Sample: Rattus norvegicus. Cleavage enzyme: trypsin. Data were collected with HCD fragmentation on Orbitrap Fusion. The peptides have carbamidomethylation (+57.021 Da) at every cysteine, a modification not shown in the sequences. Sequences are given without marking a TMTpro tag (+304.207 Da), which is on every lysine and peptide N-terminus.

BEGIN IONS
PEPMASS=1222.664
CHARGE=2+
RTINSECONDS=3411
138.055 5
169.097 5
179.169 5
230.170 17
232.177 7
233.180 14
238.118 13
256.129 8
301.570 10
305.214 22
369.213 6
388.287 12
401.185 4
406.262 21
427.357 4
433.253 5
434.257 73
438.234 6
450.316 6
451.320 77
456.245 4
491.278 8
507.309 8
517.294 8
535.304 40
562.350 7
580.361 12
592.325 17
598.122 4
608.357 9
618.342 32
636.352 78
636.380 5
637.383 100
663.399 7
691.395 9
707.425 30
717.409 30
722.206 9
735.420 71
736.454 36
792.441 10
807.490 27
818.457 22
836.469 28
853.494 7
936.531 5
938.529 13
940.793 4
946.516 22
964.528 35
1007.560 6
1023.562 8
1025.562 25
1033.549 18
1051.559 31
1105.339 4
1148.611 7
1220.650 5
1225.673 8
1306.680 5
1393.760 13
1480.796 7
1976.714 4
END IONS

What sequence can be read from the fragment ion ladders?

Precursor (2+) at m/z 1222.664: neutral mass 2443.313 Da.

y fragments, read from the C-terminus, starting with one water and one proton (19.018):
y1 451.320: +432.302 = K(+304.21)
y2 580.361: +129.041 = E
y3 637.383: +57.022 = G
y4 736.454: +99.071 = V
y5 807.490: +71.036 = A
y6 938.529: +131.039 = M
y7 1025.562: +87.033 = S
y9 1225.673: +200.111 = possibly L/I + S, or T + V
y11 1393.760: +168.087 = possibly A + P
y12 1480.796: +87.036 = S
Last y ion to whole peptide (MH+): 963.52 = an unresolved gap

Starting from a proton (1.007), the b series reads from the N-terminus:
b1 434.257: +433.250 = E with the terminal +304.21
b2 535.304: +101.047 = T
b3 636.352: +101.048 = T
b4 735.420: +99.068 = V
b5 836.469: +101.049 = T
b6 964.528: +128.059 = Q
b7 1051.559: +87.031 = S
b8 1148.611: +97.052 = P
b10 1306.680: +158.069 = possibly A + S, or G + T

The complement of y 1225.673 lies 71.04 from b 1148.611: A
The complement of y 1225.673 lies 87.03 from b 1306.680: S
The complement of y 1025.562 lies 113.09 from b 1306.680: L/I

Peptide match ETTVTQSPASLSMAVGEK; calc. mass 2443.313 Da. The mass differences alone cannot distinguish L from I.

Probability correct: 99%
Matched peaks: 169.097 [int. PA]; 238.118 [int. SPA-H2O]; 256.129 [int. SPA]; 305.214 [cleaved tag]; 369.213 [int. PASL]; 406.262 [a1]; 434.257 [b1]; 451.320 [y1]; 456.245 [int. PASLS]; 507.309 [a2]; 517.294 [b2-H2O]; 535.304 [b2]; 562.350 [y2-H2O]; 580.361 [y2]; 608.357 [a3]; 618.342 [b3-H2O]; 636.352 [b3]; 637.383 [y3]; 707.425 [a4]; 717.409 [b4-H2O]; 735.420 [b4]; 736.454 [y4]; 807.490 [y5]; 818.457 [b5-H2O]; 836.469 [b5]; 936.531 [a6]; 938.529 [y6]; 946.516 [b6-H2O]; 964.528 [b6]; 1007.560 [y7-H2O]; 1023.562 [a7]; 1025.562 [y7]; 1033.549 [b7-H2O]; 1051.559 [b7]; 1148.611 [b8]; 1225.673 [y9]; 1306.680 [b10]; 1393.760 [y11]; 1480.796 [y12]